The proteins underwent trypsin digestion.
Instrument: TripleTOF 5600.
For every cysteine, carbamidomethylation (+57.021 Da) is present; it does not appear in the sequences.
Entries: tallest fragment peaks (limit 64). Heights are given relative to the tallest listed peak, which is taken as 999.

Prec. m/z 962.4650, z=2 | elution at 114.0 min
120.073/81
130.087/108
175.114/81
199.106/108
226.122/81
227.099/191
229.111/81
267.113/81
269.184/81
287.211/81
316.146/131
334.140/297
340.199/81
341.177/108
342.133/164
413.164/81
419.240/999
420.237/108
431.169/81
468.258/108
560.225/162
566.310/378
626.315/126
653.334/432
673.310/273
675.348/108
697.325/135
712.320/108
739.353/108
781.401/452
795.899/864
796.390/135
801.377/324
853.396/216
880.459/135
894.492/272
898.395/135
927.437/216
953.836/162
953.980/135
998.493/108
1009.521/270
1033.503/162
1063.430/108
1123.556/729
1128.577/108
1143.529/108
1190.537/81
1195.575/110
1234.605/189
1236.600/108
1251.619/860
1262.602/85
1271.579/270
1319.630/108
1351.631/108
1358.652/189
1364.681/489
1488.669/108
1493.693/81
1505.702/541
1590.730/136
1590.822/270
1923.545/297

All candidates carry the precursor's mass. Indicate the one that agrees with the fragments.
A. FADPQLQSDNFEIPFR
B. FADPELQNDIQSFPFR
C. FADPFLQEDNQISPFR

Answer: B

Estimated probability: 99%
Peak assignments: {"334.140": "b3", "342.133": "internal-DPE", "413.164": "internal-ADPE", "419.240": "y3", "560.225": "b5", "566.310": "y4", "626.315": "y10 2+", "653.334": "y5", "673.310": "b6", "781.401": "y6", "795.899": "y13 2+", "801.377": "b7", "853.396": "y14 2+", "894.492": "y7", "898.395": "b8-NH3", "1009.521": "y8", "1123.556": "y9", "1143.529": "b10", "1234.605": "y10-NH3", "1251.619": "y10", "1271.579": "b11", "1364.681": "y11", "1488.669": "b13-NH3", "1505.702": "b13", "1590.822": "y13"}